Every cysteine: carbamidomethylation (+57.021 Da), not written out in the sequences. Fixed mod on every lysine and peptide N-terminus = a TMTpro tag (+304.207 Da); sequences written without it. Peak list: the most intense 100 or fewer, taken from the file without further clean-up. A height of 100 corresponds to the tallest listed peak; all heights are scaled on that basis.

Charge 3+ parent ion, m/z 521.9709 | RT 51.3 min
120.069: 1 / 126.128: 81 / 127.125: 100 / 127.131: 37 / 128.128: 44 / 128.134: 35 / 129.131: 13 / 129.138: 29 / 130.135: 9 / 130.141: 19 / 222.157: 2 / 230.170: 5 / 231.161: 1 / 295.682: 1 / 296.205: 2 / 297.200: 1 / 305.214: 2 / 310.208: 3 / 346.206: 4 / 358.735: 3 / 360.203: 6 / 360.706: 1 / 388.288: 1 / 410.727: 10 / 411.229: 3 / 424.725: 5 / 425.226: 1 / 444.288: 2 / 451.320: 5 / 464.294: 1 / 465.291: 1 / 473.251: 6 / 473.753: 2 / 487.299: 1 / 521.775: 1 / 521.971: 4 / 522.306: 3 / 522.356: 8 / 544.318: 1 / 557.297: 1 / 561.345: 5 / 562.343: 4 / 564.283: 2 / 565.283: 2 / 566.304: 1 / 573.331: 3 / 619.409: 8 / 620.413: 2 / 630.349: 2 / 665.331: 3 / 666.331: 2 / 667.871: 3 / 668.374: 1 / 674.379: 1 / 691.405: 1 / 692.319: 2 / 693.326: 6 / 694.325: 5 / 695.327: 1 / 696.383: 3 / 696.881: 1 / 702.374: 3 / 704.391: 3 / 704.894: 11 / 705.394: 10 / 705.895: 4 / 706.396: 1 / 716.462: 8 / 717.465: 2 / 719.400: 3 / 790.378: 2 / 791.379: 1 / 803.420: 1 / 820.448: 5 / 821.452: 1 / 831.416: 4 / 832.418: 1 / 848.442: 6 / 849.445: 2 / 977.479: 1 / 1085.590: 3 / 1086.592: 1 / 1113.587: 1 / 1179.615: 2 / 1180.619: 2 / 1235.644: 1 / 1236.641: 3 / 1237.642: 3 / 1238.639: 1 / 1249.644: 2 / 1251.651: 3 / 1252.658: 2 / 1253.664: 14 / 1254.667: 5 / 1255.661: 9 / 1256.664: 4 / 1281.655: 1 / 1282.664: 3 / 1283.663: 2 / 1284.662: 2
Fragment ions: [(451.320, "y_1"), (619.409, "y_3"), (310.208, "y_3^2"), (716.462, "y_4"), (358.735, "y_4^2"), (231.161, "b_1^2"), (295.682, "b_2^2"), (719.400, "b_3"), (360.203, "b_3^2"), (848.442, "b_4"), (424.725, "b_4^2"), (473.251, "b_5^2"), (1113.587, "b_7"), (557.297, "b_7^2"), (573.331, "b_2-17"), (702.374, "b_3-17"), (831.416, "b_4-17"), (691.405, "a_3"), (820.448, "a_4"), (1085.590, "a_7"), (521.971, "precursor^3"), (305.214, "tag ion"), (126.128, "reporter"), (127.125, "reporter"), (127.131, "reporter"), (128.128, "reporter"), (128.134, "reporter"), (129.131, "reporter"), (129.138, "reporter"), (130.135, "reporter"), (130.141, "reporter"), (360.706, "b_3^2+i"), (425.226, "b_4^2+i"), (473.753, "b_5^2+i"), (522.306, "precursor^3+i"), (620.413, "y_3+i"), (717.465, "y_4+i"), (821.452, "a_4+i"), (832.418, "b_4-17+i"), (849.445, "b_4+i"), (1086.592, "a_7+i")]
Potential peptides:
* REEEPPAK: 99%
Formula: C56[13C]14H116N14[15N]4O21
Theoretical neutral mass: 1562.8914 Da
Mass error: -0.3 ppm
Intensity explained: 72%
Neutral mass: 1562.891 Da
Residues whose order the peaks leave open: P6-A7

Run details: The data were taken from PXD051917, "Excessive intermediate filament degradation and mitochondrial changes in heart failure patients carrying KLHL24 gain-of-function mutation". Species of origin: Homo sapiens. Cleaved with trypsin. Acquisition details: instrument Orbitrap Exploris 480, fragmentation HCD.